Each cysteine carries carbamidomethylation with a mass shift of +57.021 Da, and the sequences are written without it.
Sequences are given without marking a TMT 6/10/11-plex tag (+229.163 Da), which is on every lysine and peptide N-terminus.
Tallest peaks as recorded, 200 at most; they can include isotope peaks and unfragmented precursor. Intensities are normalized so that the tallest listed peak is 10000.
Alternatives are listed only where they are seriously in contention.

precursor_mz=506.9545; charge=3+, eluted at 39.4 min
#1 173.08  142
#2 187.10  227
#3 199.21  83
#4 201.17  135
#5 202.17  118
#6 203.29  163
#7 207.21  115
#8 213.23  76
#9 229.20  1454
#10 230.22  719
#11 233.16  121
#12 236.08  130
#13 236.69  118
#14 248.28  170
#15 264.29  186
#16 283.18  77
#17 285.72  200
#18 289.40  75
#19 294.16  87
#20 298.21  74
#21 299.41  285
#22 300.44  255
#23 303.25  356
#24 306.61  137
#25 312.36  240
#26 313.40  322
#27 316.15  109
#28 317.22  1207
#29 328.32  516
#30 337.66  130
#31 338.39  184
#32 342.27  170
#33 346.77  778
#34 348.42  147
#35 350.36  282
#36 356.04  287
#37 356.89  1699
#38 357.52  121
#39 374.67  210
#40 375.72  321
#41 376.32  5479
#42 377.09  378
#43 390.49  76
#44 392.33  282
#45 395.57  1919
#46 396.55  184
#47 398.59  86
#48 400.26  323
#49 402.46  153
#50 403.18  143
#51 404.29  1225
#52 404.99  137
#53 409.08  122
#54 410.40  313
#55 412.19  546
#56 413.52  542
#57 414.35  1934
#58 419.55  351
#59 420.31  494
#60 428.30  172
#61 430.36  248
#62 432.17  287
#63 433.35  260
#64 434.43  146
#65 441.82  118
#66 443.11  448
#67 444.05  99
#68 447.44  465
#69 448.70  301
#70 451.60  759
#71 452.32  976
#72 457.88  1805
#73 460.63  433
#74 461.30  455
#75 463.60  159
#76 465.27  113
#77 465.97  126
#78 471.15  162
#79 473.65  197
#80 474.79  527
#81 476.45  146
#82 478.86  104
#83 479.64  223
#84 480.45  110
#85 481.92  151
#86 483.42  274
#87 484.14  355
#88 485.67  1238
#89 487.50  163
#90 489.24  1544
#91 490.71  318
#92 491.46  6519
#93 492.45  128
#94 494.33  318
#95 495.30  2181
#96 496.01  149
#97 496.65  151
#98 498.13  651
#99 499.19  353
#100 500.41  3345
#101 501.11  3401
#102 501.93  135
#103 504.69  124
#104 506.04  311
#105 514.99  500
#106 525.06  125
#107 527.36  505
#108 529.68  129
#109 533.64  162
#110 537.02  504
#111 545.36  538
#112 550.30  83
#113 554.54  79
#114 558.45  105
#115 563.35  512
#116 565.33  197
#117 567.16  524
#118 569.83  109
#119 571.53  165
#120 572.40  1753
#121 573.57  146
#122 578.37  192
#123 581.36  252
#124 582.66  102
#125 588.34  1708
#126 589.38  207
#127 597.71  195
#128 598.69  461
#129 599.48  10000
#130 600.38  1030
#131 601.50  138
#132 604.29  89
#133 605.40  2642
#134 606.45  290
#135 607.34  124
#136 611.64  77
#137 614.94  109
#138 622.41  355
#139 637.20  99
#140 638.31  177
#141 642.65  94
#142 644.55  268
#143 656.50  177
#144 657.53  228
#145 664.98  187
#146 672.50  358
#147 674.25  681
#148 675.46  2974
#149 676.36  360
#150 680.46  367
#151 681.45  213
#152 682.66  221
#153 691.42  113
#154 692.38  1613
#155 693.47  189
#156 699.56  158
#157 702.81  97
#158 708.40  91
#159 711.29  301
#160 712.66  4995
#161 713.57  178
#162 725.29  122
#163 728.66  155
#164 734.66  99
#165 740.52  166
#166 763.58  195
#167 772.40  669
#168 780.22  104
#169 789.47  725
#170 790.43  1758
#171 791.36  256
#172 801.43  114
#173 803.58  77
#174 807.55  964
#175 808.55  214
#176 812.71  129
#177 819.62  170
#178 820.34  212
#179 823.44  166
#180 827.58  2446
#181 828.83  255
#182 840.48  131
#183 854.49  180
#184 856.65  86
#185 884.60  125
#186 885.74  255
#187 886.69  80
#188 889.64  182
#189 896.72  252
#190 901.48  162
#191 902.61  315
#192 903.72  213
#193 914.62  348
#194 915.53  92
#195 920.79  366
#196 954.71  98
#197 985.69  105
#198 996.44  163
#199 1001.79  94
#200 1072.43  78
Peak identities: 599.48 -> b4; 491.46 -> y2; 376.32 -> y1; 712.66 -> b5; 501.11 -> p-H2O(3+); 500.41 -> b3; 675.46 -> y4-NH3; 605.40 -> y3; 827.58 -> b6; 414.35 -> b6(2+); 457.88 -> b7(2+); 790.43 -> y5-NH3; 572.40 -> b9(2+); 588.34 -> y9(2+) or y3-NH3; 356.89 -> b5(2+); 692.38 -> y4; 404.29 -> y5(2+); 600.38 -> b4+i; 807.55 -> y5; 676.36 -> y4-NH3+i; 914.62 -> b7; 606.45 -> y3+i; 791.36 -> y5-NH3+i; 808.55 -> y5+i; 693.47 -> y4+i; 713.57 -> b5+i; 492.45 -> y2+i; 915.53 -> b7+i
Ranking:
1. NGVVLDSNDK | firm
Monoisotopic mass: 1517.8455 Da
Error: -2.5 ppm
Matched intensity: 55%
Backbone bonds with an ion: 7 of 9
Protein's organism: Mus musculus
Precursor neutral mass: 1517.842 Da
Order not fixed by the main ion series: N1-V3

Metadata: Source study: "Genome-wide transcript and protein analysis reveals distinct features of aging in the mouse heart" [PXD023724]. The sample was sourced from Mus musculus. Cross-sectional aging study of hearts from genetically diverse Diversity Outbred mice at 6, 12 and 18 months of age, combining transcriptome and TMT proteome data to find age-related changes and genetic loci modulating them. Ten mice of mixed age and sex were labelled per TMT 10-plex batch, and each batch was fractionated. The peptides come from proteins digested with trypsin. Fragmentation by CID; spectra measured on Orbitrap Fusion. Fragment tolerance: 0.5 m/z.